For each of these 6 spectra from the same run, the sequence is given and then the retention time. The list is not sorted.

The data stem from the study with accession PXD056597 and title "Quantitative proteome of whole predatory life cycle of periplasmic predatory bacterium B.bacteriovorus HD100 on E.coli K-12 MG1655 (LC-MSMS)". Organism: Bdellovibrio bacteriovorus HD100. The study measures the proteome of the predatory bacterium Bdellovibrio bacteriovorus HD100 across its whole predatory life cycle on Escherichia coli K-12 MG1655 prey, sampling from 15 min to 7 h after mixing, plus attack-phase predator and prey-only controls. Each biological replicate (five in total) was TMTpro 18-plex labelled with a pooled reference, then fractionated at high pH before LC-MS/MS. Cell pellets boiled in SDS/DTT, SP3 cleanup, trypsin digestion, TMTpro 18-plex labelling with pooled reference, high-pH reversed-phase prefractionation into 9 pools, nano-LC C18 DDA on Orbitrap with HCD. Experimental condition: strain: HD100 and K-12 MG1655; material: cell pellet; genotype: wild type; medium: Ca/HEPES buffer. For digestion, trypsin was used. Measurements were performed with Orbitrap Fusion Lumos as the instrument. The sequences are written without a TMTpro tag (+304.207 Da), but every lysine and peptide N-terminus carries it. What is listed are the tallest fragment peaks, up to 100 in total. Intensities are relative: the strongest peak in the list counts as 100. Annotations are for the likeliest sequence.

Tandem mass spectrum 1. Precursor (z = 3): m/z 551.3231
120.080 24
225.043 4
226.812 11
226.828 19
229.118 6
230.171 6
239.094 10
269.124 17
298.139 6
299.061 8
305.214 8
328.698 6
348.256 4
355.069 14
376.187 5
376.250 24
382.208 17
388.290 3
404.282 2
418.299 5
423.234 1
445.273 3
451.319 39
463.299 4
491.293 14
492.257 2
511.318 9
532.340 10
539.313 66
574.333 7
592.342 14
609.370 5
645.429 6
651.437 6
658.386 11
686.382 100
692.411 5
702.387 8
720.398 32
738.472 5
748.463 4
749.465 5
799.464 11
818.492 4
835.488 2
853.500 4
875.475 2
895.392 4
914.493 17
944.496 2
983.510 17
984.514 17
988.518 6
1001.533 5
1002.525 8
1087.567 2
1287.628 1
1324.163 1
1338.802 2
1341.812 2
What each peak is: 451.319 y(1) +K; 651.437 y(3) +VT; 738.472 y(4) +S; 853.500 y(5) +D; 376.250 b(1) +A; 539.313 b(2) +Y; 686.382 b(3) +F; 799.464 b(4) +L; 914.493 b(5) +D; 1001.533 b(6) +S; 835.488 y(5)-18; 983.510 b(6)-18; 348.256 a(1); 511.318 a(2); 658.386 a(3); 229.118 int(LD); 376.187 int(FLD); 120.080 immonium F; 305.214 whole tag; 984.514 b(6)-18+i
Candidates, best first:
  AYFLDSVTK | 0.99
Retention time: 76.3 min

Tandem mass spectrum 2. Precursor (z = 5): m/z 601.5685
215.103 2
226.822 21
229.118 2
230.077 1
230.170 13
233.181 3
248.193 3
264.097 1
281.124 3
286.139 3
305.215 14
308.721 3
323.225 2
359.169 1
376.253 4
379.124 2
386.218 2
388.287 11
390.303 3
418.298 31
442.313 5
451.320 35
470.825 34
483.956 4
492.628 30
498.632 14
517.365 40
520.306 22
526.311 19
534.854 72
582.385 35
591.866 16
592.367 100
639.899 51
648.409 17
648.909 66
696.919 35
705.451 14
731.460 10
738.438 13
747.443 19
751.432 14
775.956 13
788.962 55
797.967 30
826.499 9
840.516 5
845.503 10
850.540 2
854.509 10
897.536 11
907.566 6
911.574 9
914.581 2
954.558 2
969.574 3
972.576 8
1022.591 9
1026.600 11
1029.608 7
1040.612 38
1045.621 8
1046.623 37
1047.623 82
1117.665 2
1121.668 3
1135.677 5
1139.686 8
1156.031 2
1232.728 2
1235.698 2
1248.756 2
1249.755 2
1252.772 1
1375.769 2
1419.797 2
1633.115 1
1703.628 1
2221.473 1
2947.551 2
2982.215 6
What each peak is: 451.320 y(1) +K; 442.313 y(2)^2 +K; 470.825 y(3)^2 +G; 534.854 y(5)^2 +GA; 592.367 y(6)^2 +D; 648.909 y(7)^2 +I; 705.451 y(8)^2 +I; 418.298 b(1) +I; 517.365 b(2) +V; 731.460 b(4) +VD; 582.385 b(5)^2 +K; 639.899 b(6)^2 +D; 696.919 b(7)^2 +N; 747.443 b(8)^2 +T; 797.967 b(9)^2 +T; 854.509 b(10)^2 +I; 738.438 b(8)-18^2; 788.962 b(9)-18^2; 845.503 b(10)-18^2; 390.303 a(1); 215.103 int(VD); 229.118 int(ID); 230.077 int(DN); 286.139 int(IDG); 305.215 whole tag
Candidates, best first:
  IVVDKDNTTIIDGAGKK | 0.99
Retention time: 65.0 min

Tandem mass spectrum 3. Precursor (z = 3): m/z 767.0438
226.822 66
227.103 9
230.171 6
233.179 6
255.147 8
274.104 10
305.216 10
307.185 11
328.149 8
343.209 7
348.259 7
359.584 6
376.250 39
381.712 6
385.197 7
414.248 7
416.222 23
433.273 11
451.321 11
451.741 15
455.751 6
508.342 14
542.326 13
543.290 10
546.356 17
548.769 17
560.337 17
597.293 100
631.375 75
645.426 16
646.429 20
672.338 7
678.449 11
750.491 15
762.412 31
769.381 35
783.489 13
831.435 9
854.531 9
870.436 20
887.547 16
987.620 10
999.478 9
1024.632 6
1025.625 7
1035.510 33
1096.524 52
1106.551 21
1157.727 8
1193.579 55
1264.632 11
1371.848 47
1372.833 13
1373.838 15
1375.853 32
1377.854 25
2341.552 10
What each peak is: 343.209 y(3) +APR; 414.248 y(4) +A; 543.290 y(5) +E; 672.338 y(6) +E; 769.381 y(7) +P; 385.197 y(7)^2; 870.436 y(8) +T; 999.478 y(9) +E; 1096.524 y(10) +P; 548.769 y(10)^2; 1193.579 y(11) +P; 597.293 y(11)^2; 1264.632 y(12) +A; 376.250 b(1) +A; 560.337 b(3) +PS; 631.375 b(4) +A; 762.412 b(5) +M; 1035.510 b(8) +SAD; 1106.551 b(9) +A; 255.147 y(2)-17; 542.326 b(3)-18; 831.435 b(6)-18; 348.259 a(1); 227.103 int(PE); 274.104 int(SAD); 328.149 int(PET); 305.216 whole tag
Candidates, best first:
  APSAMSADAPPETPEEAAPR | 0.99
Retention time: 51.4 min

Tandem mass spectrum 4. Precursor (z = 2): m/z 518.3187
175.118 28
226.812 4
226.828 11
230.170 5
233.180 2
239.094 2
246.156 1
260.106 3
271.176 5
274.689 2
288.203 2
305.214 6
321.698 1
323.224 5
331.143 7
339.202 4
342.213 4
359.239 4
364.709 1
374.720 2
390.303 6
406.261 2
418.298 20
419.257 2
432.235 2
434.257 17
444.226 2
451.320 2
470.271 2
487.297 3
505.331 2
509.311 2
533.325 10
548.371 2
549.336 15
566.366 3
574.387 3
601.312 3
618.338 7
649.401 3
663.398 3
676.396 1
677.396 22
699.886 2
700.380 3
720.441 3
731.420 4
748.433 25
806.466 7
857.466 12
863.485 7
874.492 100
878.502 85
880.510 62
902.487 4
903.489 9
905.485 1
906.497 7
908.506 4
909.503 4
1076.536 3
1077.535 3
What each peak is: 175.118 y(1) +R; 288.203 y(2) +L; 359.239 y(3) +A; 487.297 y(5) +GA; 618.338 y(6) +M; 418.298 b(1) +I; 549.336 b(2) +M; 677.396 b(4) +GA; 748.433 b(5) +A; 271.176 y(2)-17; 342.213 y(3)-17; 470.271 y(5)-17; 601.312 y(6)-17; 390.303 a(1); 649.401 a(4); 720.441 a(5); 509.311 parent-18^2; 260.106 int(MGA); 331.143 int(MGAA); 305.214 whole tag
Candidates, best first:
  IMGAALR | 0.98
Retention time: 62.2 min

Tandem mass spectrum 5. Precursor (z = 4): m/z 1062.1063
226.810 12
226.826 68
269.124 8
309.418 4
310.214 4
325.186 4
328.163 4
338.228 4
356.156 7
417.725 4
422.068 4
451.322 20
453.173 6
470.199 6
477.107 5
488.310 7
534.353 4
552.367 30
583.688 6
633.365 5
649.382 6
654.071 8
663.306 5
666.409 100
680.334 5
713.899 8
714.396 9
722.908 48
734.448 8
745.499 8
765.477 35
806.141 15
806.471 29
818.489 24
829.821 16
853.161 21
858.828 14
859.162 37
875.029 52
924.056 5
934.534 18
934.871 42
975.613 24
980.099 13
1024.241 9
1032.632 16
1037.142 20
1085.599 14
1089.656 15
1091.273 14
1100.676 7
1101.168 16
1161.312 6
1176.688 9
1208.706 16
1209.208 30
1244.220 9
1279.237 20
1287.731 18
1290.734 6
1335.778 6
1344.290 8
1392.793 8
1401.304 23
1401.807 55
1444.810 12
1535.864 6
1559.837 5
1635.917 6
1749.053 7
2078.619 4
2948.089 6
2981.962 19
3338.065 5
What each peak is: 451.322 y(1) +K; 552.367 y(2) +T; 666.409 y(3) +N; 765.477 y(4) +V; 975.613 y(6) +PL; 488.310 y(6)^2; 1032.632 y(7) +G; 1089.656 y(8) +G; 1176.688 y(9) +S; 1290.734 y(10) +N; 1444.810 y(12) +PG; 722.908 y(12)^2; 633.365 b(3) +GRD; 818.489 b(9)^2; 1749.053 b(10) +I; 875.029 b(10)^2; 583.688 b(10)^3; 980.099 b(12)^2 +PL; 1100.676 b(14)^2 +LQ; 1208.706 b(16)^2 +TD; 806.141 b(16)^3; 1244.220 b(17)^2 +A; 829.821 b(17)^3; 1287.731 b(18)^2 +S; 858.828 b(18)^3; 1344.290 b(19)^2 +I; 1401.304 b(20)^2 +N; 934.534 b(20)^3; 1635.917 b(26)^2; 534.353 y(2)-18; 649.382 y(3)-17; 713.899 y(12)-18^2; 714.396 y(12)-17^2; 1279.237 b(18)-17^2; 1335.778 b(19)-17^2; 1392.793 b(20)-17^2; 269.124 int(NPG); 310.214 int(PLV); 325.186 int(INP); 356.156 int(PGNS); 470.199 int(PGNSGG); 806.471 b(16)^3+i; 859.162 b(18)^3+i; 934.871 b(20)^3+i; 1101.168 b(14)^2+i; 1209.208 b(16)^2+i; 1401.807 b(20)^2+i
Candidates, best first:
  GRDITEINKIPLLQTDASINPGNSGGPLVNTK | 0.85
  GRDITEINKIPLIQTDASINPGNSGGPLVNTK | 0.10
The sequence fits with Ile and with Leu.
Retention time: 80.9 min

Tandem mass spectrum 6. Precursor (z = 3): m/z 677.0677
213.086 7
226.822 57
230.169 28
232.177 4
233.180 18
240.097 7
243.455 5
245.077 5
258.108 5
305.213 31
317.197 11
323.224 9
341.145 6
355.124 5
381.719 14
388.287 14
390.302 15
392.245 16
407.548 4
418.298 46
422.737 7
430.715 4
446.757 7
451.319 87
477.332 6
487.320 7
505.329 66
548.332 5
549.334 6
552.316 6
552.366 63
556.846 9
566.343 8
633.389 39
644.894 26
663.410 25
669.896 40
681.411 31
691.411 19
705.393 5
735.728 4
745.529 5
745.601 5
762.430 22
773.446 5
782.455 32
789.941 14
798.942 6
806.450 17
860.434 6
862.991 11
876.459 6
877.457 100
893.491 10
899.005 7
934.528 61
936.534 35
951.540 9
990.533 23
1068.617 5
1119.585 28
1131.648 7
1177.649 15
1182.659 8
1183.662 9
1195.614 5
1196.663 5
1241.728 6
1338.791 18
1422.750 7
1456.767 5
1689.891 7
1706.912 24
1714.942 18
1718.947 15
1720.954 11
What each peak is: 451.319 y(1) +K; 566.343 y(2) +D; 556.846 y(4)^2 +NK; 1241.728 y(5) +E; 1338.791 y(6) +P; 669.896 y(6)^2; 806.450 y(8)^2 +SW; 418.298 b(1) +L; 505.329 b(2) +S; 691.411 b(3) +W; 789.941 b(8)^2; 548.332 y(2)-18; 487.320 b(2)-18; 390.302 a(1); 477.332 a(2); 663.410 a(3); 341.145 int(PEN); 773.446 int(PENK); 305.213 whole tag
Candidates, best first:
  LSWPENKDK | 0.99
Further peaks fit a co-eluting peptide: SIQEDLEQTETK, 3+, precursor 677.04. Ions: 552.366 y(2); 633.389 b(3); 681.411 y(3); 762.430 b(4); 782.455 y(4); 877.457 b(5); 990.533 b(6); 1119.585 b(7)
Retention time: 62.4 min